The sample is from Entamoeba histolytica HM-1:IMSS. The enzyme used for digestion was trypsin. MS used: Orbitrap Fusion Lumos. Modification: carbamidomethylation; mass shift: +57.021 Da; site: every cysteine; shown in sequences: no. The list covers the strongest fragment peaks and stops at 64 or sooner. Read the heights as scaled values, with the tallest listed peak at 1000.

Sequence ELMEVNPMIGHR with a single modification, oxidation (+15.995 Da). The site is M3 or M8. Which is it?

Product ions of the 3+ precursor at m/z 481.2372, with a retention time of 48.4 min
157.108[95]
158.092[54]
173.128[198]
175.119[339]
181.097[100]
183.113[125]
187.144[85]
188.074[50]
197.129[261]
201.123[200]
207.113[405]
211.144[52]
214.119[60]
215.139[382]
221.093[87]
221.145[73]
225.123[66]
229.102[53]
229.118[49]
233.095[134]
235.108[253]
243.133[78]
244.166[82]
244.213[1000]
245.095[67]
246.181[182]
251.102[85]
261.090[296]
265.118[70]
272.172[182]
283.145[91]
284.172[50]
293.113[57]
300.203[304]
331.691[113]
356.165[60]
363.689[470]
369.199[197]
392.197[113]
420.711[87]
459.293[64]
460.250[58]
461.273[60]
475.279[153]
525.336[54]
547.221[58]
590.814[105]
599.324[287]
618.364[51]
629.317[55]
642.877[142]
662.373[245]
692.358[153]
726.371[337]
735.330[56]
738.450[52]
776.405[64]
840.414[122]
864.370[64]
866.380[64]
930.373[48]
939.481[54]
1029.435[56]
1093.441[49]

The modification is assigned to M8: ELMEVNPM[+15.9949]IGHR. ion(s): y(6)^2 at 363.689, y(6) at 726.371 and y(7) at 840.414 | fits: M8 | does not fit: M3.

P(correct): 99%
Fragment annotation: 157.108 y(1)-H2O | 158.092 y(1)-NH3 | 175.119 y(1) | 215.139 a(2) | 225.123 b(2)-H2O | 243.133 b(2) | 331.691 y(6)-CH4SO^2 | 356.165 b(3)-H2O | 363.689 y(6)^2 | 369.199 y(3) | 420.711 y(7)^2 | 629.317 y(5) | 662.373 y(6)-CH4SO | 726.371 y(6) | 840.414 y(7) | 939.481 y(8)